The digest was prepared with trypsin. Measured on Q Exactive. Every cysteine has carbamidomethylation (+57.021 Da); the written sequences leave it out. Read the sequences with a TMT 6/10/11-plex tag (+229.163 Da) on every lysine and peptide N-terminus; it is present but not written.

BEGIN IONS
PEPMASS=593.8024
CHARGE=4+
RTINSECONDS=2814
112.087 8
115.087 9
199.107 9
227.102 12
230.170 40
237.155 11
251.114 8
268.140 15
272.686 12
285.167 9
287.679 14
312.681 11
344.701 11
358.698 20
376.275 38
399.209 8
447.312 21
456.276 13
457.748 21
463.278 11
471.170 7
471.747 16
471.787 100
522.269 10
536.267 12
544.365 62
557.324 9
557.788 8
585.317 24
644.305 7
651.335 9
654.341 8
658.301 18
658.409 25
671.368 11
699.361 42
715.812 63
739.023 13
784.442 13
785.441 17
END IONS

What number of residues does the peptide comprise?
It has 16 residues.

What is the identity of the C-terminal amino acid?
Residue: lysine (K).

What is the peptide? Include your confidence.
SRENPEEDEDQRNPAK
Conf.: very high, 99%

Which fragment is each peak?
471.787: y6++
715.812: b10++
544.365: y3+
699.361: b4-NH3+
230.170: intact tag
376.275: y1+
658.409: y4+
585.317: b3-NH3+
447.312: y2+
358.698: b4++
658.301: b9++
471.747: b6++
456.276: b2-NH3+
272.686: y3++
536.267: b7++
227.102: PE internal
237.155: b2++
463.278: y6-NH3++
199.107: PE-CO internal
285.167: QR internal
651.335: y9++
112.087: R-NH3 immonium
399.209: QRN internal
471.170: PEED internal

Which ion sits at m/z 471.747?
m/z 471.747 is identified as b6++, representing the first 6 residues (SRENPE), charge 2+.

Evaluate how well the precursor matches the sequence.
Using the theoretical m/z of 593.8015, one obtains an error of +1.5 ppm.

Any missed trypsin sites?
It contains 2, located after R2 and R12.

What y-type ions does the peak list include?
y1, y2, y3, y4, y6 and y9.